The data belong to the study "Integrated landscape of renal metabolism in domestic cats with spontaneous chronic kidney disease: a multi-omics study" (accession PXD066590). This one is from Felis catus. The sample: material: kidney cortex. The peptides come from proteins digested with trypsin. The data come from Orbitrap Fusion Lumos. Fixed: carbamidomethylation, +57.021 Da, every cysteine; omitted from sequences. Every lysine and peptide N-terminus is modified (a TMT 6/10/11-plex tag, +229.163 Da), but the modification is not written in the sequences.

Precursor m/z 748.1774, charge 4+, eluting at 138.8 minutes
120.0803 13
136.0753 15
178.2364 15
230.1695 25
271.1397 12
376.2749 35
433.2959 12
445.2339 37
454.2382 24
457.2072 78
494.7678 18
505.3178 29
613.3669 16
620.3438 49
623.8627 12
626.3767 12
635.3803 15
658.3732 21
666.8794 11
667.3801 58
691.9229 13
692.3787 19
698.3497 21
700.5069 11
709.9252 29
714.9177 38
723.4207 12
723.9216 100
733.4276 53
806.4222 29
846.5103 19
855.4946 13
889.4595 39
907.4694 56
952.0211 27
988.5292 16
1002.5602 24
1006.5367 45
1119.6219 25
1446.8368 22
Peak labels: 376.2749 is y1, 505.3178 is y2, 620.3438 is y3, 733.4276 is y4, 846.5103 is y5, 700.5069 is b2, 623.8627 is b8^2, 667.3801 is b9^2, 1446.8368 is b10, 723.9216 is b10^2, 952.0211 is b14^2, 658.3732 is b9-H2O^2, 714.9177 is b10-H2O^2, 457.2072 is int PPFD, 698.3497 is int PPFDIQ, 120.0803 is F immonium, 230.1695 is whole tag
Hits:
- IKPGSM[Oxidation]GTSIPPFDIQIIDEK - near certain, 99%
Mods: oxidation on M6
Bonds covered: 10 of 20
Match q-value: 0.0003
Species: Felis catus
Observed mass: 2988.680 Da